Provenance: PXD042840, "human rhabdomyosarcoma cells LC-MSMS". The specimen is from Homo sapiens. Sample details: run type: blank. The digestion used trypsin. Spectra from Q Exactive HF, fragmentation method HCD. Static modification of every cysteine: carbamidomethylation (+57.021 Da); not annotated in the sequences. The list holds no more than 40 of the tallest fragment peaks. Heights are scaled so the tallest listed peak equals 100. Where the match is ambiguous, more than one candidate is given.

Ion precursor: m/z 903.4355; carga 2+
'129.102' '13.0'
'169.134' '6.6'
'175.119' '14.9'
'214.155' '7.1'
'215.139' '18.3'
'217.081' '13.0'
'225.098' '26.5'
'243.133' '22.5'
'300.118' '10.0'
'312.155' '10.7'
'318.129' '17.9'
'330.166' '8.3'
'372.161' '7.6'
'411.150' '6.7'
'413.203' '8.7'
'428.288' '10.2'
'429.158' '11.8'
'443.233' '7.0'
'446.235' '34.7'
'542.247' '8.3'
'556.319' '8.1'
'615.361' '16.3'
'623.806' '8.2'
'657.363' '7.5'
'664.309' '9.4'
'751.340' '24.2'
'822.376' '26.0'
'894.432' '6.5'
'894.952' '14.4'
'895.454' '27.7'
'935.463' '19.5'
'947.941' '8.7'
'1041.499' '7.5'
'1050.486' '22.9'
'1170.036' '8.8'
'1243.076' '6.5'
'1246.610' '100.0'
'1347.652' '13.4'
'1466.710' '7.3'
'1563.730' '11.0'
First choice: IESETPVDLASSMPSSR [99%]
Formula: C74H124N20O30S
Theoretical neutral mass: 1804.8513 Da
Mass error: +2.9 ppm
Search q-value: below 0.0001
Protein match: AF4/FMR2 family member 4 (AFF4, Q9UHB7)
Position in protein: 584-600
Explained peaks: 175.119 [y(1)], 446.235 [y(4)], 664.309 [y(6)], 751.340 [y(7)], 822.376 [y(8)], 935.463 [y(9)], 1050.486 [y(10)], 1246.610 [y(12)], 623.806 [y(12)^2+], 1347.652 [y(13)], 1563.730 [y(15)], 243.133 [b(2)], 330.166 [b(3)], 312.155 [b(3)-18], 542.247 [b(5)-18], 215.139 [a(2)], 894.432 [prec-18^2+], 217.081 [internal ES], 300.118 [internal SET-18], 318.129 [internal SET], 413.203 [internal TPVD]